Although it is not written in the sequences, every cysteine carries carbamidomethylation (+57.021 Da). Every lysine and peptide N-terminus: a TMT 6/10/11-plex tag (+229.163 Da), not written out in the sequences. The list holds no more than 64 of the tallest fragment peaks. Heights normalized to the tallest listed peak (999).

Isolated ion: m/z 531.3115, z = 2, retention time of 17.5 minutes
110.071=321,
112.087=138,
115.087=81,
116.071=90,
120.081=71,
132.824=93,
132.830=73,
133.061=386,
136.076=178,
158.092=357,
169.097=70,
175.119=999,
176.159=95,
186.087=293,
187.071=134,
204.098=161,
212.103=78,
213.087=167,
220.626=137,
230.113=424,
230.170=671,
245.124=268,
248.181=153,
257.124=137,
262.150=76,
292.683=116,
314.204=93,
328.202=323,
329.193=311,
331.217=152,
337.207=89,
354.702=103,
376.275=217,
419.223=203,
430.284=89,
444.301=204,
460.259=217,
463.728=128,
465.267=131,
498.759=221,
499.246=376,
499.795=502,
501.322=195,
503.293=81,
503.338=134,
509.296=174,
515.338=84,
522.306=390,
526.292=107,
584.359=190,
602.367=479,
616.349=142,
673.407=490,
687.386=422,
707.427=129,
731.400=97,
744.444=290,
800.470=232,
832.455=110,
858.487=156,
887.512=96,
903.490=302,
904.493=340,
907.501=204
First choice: TEVGALSR
Confidence in the match: 99%
Mods: only the fixed ones
Monoisotopic mass: 1060.6080 Da
Share of listed intensity explained: 34%
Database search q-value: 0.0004
Taxon: Oceanidesulfovibrio marinus
Neutral mass: 1060.608 Da
Residues whose order the peaks leave open: none
Labelled peaks:
110.071=321 ?,
112.087=138 imm. R-NH3,
115.087=81 ?,
116.071=90 ?,
120.081=71 ?,
132.824=93 ?,
132.830=73 ?,
133.061=386 ?,
136.076=178 ?,
158.092=357 y1-NH3,
169.097=70 ?,
175.119=999 y1,
176.159=95 ?,
186.087=293 ?,
187.071=134 ?,
204.098=161 ?,
212.103=78 ?,
213.087=167 ?,
220.626=137 ?,
230.113=424 ?,
230.170=671 cleaved tag,
245.124=268 y2-NH3,
248.181=153 ?,
257.124=137 ?,
262.150=76 y2,
292.683=116 ?,
314.204=93 ?,
328.202=323 ?,
329.193=311 ?,
331.217=152 b1,
337.207=89 ?,
354.702=103 ?,
376.275=217 ?,
419.223=203 ?,
430.284=89 ?,
444.301=204 ?,
460.259=217 b2,
463.728=128 ?,
465.267=131 ?,
498.759=221 ?,
499.246=376 ?,
499.795=502 ?,
501.322=195 ?,
503.293=81 y5,
503.338=134 ?,
509.296=174 ?,
515.338=84 ?,
522.306=390 p-H2O^2,
526.292=107 ?,
584.359=190 ?,
602.367=479 y6,
616.349=142 b4,
673.407=490 ?,
687.386=422 b5,
707.427=129 ?,
731.400=97 y7,
744.444=290 ?,
800.470=232 b6,
832.455=110 ?,
858.487=156 ?,
887.512=96 ?,
903.490=302 ?,
904.493=340 ?,
907.501=204 ?

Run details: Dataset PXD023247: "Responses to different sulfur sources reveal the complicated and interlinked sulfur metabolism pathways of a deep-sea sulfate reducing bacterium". The sample was taken from Oceanidesulfovibrio marinus. Sample details: run type: fraction series; strain: CS1; material: cells. The protein sample was treated with trypsin for digestion. MS/MS on Q Exactive Plus, fragmentation by HCD.